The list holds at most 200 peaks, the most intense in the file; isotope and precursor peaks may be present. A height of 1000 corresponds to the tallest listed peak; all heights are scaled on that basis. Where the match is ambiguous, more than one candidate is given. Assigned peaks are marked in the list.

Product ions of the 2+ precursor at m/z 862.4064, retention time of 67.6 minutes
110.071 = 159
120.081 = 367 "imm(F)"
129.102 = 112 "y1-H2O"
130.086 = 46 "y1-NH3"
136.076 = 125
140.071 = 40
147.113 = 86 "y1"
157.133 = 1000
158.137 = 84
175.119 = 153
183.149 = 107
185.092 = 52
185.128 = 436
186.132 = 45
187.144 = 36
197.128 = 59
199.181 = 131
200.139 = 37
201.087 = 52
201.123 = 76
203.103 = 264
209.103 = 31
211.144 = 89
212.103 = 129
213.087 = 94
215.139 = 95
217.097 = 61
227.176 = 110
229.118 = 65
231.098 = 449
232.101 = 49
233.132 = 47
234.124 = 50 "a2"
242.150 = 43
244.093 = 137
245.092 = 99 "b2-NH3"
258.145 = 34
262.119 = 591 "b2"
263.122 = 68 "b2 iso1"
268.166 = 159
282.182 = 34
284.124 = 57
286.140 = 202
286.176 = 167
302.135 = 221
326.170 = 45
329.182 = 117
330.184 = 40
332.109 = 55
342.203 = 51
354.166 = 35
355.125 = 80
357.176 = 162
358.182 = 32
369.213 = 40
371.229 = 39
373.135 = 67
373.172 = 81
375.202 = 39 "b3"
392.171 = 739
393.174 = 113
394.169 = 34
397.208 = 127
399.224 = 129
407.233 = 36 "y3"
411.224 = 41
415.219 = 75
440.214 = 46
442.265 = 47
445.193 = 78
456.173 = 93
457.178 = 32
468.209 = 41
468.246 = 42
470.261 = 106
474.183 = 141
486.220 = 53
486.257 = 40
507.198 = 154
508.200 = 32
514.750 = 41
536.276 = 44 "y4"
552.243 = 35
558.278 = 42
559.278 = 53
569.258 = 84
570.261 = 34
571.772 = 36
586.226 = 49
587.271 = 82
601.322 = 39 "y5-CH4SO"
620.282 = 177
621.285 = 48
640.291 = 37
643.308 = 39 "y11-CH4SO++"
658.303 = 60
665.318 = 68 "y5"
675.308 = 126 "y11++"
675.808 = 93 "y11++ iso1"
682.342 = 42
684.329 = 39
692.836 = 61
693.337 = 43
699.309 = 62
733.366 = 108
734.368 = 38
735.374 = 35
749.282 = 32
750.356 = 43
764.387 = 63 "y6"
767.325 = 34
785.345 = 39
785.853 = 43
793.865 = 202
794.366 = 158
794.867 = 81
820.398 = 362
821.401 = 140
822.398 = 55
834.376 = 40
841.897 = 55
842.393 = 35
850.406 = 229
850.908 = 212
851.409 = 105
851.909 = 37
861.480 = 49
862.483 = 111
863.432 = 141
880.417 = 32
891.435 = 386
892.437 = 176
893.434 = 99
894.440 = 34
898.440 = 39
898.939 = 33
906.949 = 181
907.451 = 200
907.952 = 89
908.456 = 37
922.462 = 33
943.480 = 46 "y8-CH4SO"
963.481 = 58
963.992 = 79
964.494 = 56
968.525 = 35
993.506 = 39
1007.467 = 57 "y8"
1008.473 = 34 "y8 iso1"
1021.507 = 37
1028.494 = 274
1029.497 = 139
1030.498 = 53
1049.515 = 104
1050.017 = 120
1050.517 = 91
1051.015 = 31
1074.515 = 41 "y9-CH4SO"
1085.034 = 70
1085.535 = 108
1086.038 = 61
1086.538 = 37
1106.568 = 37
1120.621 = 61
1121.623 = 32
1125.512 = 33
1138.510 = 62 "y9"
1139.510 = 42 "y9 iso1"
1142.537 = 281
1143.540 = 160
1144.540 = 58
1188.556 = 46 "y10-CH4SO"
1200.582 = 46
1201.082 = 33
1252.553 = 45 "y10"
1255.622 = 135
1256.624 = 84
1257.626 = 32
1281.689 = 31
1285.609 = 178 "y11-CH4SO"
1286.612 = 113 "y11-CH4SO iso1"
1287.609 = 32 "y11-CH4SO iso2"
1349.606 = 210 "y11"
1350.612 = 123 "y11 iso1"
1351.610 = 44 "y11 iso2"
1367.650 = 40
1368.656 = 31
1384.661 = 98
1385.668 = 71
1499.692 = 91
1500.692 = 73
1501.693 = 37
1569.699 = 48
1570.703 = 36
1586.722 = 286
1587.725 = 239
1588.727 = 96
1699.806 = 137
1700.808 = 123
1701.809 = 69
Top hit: FNLPNMNEVEEM[+15.9949]IK
How sure: 90%
PTMs: oxidation on M12
Elemental formula: C74H118N18O25S2
Mass error: +1.5 ppm
Bonds covered: 10 of 13
Precursor neutral mass: 1722.798 Da
Residues the ladder does not order: F1-N2, N7-E8, M12-I13

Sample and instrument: The protease used was trypsin. Acquisition: HCD on Orbitrap Exploris 480.